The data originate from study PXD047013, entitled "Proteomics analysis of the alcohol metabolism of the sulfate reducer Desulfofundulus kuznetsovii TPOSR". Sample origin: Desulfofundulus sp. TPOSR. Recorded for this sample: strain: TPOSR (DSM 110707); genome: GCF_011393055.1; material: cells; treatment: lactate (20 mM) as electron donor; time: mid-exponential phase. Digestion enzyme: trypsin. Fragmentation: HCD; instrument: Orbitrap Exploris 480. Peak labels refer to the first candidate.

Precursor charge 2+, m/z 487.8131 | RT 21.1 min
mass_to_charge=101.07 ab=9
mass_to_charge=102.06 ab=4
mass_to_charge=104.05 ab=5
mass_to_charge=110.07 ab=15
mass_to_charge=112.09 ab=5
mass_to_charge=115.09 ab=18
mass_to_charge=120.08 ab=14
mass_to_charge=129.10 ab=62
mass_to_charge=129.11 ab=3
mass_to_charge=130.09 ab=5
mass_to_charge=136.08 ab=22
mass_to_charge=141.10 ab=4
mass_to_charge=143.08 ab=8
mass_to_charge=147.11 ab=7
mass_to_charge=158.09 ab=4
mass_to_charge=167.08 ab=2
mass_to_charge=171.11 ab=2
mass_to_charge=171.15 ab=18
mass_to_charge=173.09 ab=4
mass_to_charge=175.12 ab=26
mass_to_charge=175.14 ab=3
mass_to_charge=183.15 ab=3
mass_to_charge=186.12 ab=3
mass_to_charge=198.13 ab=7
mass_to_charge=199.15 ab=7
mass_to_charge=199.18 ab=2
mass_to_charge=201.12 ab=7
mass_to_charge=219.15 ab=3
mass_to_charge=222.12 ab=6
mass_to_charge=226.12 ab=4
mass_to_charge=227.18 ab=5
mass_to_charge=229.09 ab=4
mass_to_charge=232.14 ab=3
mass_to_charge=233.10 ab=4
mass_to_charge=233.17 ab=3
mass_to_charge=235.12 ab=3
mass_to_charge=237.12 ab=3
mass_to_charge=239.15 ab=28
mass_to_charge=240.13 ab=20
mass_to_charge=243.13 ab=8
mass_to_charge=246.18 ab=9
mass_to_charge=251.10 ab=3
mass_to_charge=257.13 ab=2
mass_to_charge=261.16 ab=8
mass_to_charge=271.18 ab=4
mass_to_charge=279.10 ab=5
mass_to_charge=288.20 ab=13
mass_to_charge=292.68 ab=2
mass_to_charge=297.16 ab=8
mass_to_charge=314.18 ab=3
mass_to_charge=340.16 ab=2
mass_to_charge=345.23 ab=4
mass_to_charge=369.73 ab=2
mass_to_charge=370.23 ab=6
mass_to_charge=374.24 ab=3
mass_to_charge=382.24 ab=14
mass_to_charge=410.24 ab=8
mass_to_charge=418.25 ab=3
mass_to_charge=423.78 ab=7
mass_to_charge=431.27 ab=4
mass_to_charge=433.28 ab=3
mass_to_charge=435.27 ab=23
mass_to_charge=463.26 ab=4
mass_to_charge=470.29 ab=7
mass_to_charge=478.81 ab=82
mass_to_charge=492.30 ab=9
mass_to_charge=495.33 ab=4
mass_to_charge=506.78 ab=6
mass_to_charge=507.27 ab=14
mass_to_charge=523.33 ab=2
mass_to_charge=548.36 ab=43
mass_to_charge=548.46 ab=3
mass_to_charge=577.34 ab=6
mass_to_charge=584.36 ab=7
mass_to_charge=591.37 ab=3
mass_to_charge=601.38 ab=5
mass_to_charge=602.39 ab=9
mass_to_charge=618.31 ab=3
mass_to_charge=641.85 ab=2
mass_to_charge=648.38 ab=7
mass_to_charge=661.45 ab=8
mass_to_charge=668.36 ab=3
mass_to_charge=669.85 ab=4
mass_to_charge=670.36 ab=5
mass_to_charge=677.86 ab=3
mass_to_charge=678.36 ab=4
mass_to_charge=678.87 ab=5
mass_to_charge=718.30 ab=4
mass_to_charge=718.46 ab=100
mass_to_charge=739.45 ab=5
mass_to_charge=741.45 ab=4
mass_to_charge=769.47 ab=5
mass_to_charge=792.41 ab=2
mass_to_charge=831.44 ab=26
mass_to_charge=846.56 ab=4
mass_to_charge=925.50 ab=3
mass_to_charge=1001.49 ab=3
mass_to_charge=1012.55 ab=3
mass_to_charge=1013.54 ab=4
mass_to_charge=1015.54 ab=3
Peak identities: 101.07 = a1+ | 112.09 = Imm-R-NH3 | 120.08 = Imm-F | 129.11 = Imm-R | 158.09 = y1-NH3+ | 171.11 = int. GI | 175.12 = y1+ | 186.12 = int. KG | 199.18 = int. II-CO | 227.18 = int. II | 239.15 = b2-H2O+ | 240.13 = b2-NH3+ | 271.18 = y2-NH3+ | 288.20 = y2+ | 297.16 = b3-NH3+ | 314.18 = b3+ | 374.24 = int. IIF | 410.24 = b4-NH3+ | 418.25 = y3-NH3+ | 423.78 = y7++ | 435.27 = y3+ | 478.81 = parent-H2O++ | 523.33 = b5-NH3+ | 548.36 = y4+ | 661.45 = y5+ | 718.46 = y6+ | 846.56 = y7+
Sequence: QKGIIFIR - 99%
PTMs: none
Theoretical neutral mass: 973.6073 Da
Error: +4.5 ppm
Share of listed intensity explained: 48%
Precursor neutral mass: 973.612 Da